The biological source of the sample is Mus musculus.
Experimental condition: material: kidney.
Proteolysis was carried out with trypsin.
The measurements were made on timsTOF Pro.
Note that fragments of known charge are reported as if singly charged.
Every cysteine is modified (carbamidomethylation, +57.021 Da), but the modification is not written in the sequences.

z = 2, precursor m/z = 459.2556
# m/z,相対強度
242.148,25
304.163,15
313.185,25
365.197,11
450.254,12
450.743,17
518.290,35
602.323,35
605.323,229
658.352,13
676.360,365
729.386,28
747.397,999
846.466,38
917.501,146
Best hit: AVAASK(hib)ER [highly likely, 90%]
Matched intensity: 98%
Measured neutral mass: 916.497 Da
Order not shown by the fragments: E7-R8
Peak annotations: y6 at 747.397; y5 at 676.360; y4 at 605.323; precursor at 917.501; y7 at 846.466; y3 at 518.290; y6-H2O at 729.386; b3 at 242.148; b4 at 313.185; precursor-NH3 2+ at 450.743; y2 at 304.163; y5-H2O at 658.352; precursor-H2O 2+ at 450.254; y6-H2O 2+ at 365.197